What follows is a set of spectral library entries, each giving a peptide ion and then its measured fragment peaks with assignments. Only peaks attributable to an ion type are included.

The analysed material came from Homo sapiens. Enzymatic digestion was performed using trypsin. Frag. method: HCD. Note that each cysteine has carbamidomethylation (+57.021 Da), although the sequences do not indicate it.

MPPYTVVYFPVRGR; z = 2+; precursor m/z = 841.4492
104.053 50 immonium M
120.081 37 immonium F
136.076 57 immonium Y
175.118 15 y1
197.128 7 internal-PV
201.105 31 a2
201.124 18 internal-TV
229.100 23 b2
232.140 8 y2
326.154 17 b3
558.294 7 internal-PPYTV
584.357 14 y5
727.400 40 y12^2
731.427 7 y6
767.414 37 y13-NH3^2
775.926 100 y13^2
832.434 16 precursor-H2O^2
832.943 34 precursor-NH3^2
877.466 18 y7-NH3
894.490 18 y7
976.542 7 y8-NH3
993.566 27 y8
1193.674 8 y10
1436.762 14 y12-NH3
1453.785 30 y12
Confidence: 99%